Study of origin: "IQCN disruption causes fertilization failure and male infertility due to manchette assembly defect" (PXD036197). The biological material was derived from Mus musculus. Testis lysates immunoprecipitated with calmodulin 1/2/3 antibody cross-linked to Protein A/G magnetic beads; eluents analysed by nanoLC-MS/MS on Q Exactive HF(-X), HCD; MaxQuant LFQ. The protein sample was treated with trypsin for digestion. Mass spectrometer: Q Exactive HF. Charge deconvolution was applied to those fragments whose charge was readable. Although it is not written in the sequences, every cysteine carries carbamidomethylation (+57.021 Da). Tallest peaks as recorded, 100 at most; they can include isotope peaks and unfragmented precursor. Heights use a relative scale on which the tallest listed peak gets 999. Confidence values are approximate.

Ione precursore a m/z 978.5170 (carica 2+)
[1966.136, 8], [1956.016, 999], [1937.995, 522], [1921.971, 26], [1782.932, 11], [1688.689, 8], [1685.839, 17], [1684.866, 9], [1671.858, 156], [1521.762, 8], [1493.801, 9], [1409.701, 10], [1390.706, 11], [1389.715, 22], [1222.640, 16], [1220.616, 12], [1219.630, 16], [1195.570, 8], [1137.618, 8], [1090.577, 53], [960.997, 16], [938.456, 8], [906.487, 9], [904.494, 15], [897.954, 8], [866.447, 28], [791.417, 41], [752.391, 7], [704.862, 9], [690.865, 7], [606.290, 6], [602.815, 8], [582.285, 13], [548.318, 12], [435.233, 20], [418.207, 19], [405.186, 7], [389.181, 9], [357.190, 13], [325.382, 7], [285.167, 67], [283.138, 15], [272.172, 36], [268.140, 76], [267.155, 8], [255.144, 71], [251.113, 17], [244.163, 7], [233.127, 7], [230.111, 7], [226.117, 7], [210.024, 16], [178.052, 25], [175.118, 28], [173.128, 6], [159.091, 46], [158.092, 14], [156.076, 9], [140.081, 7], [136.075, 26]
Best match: QRPGQGLEWIGWIYPR
Conf.: 99%
Modified residues: none
Chemical formula: C92H134N26O22
Calculated mass: 1955.0166 Da
Mass error: +1.5 ppm
Observed mass: 1955.019 Da
Annotation: prec 1956.016 | y14 1671.858 | b2-NH3 268.140 | y2-NH3 255.144 | b2 285.167 | y8 1090.577 | imm W 159.091 | y6 791.417 | y2 272.172 | b8 866.447 | y1 175.118 | imm Y 136.075 | y11 1389.715 | y3 435.233 | y3-NH3 418.207 | y9 1219.630 | b11 1222.640 | y7 904.494 | PGQ internal 283.138 | y1-NH3 158.092 | WIG internal 357.190 | PGQGLE internal 582.285 | y4 548.318 | b14 1684.866 | b12++ 704.862 | b11-H2O++ 602.815 | b2-H2O 267.155 | b13-H2O++ 752.391